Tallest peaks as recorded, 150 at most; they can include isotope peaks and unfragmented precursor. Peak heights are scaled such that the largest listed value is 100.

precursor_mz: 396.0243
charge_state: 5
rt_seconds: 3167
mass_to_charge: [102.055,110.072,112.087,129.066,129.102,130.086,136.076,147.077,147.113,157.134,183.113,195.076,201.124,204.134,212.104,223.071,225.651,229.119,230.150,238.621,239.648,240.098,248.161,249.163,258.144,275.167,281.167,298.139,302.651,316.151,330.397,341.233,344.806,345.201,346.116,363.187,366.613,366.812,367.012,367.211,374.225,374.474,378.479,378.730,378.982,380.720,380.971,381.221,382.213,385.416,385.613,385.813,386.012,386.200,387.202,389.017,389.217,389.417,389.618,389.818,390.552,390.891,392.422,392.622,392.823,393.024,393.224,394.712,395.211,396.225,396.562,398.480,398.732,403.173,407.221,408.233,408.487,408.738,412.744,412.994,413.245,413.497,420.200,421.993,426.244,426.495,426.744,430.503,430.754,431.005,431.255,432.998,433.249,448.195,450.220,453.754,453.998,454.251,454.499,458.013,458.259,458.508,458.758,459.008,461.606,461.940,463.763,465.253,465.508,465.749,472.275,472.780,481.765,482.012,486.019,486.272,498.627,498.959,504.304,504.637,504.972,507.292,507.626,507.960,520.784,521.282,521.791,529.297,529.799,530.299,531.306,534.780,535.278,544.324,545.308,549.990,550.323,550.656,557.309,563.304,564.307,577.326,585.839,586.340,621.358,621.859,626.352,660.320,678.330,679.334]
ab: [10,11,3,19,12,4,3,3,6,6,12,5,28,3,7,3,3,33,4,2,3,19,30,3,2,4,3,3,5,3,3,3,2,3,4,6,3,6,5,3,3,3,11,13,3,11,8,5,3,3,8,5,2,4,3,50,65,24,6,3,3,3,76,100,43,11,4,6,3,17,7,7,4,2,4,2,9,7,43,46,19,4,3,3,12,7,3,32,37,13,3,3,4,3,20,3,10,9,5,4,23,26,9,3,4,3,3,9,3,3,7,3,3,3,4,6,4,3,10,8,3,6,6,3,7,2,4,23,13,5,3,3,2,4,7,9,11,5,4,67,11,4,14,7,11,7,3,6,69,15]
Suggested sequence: EQAHRIALNLREQGRGK
Est. probability: 99%
Mods: none
Theoretical neutral mass: 1975.0824 Da
Error: +1.4 ppm
Backbone bonds with an ion: 8 of 16
Source protein: Formimidoyltransferase-cyclodeaminase (FTCD, O95954)
Peak assignments: 102.06 a1, 110.07 immonium H, 112.09 immonium R-NH3, 129.10 y1-H2O, 130.09 y1-NH3, 147.11 y1, 204.13 y2, 240.10 b2-H2O, 302.65 b5-H2O²⁺, 330.40 y14⁵⁺, 390.89 y10³⁺, 392.42 precursor-H2O⁵⁺, 392.62 precursor-NH3⁵⁺, 392.82 precursor-NH3⁵⁺ isotope, 393.02 precursor-NH3⁵⁺ 2nd isotope, 393.22 precursor-NH3⁵⁺ 3rd isotope, 407.22 y7-NH3²⁺, 448.20 b4-H2O, 463.76 y8-NH3²⁺, 472.28 y8²⁺, 472.78 y8²⁺ isotope, 504.30 y13³⁺, 504.64 y13³⁺ isotope, 504.97 y13³⁺ 2nd isotope, 520.78 y9-NH3²⁺, 521.28 y9-NH3²⁺ isotope, 529.30 y9²⁺, 529.80 y9²⁺ isotope, 530.30 y9²⁺ 2nd isotope, 549.99 y14³⁺, 550.32 y14³⁺ isotope, 550.66 y14³⁺ 2nd isotope, 577.33 y10-NH3²⁺, 585.84 y10²⁺, 586.34 y10²⁺ isotope, 621.36 y11²⁺, 621.86 y11²⁺ isotope

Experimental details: The sample under study is from Homo sapiens. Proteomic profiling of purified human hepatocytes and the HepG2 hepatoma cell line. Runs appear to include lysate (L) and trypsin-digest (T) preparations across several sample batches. Conditions of this sample: method: Q Exactive, LC-MS/MS. The proteins had been digested by trypsin. Fragmented using HCD.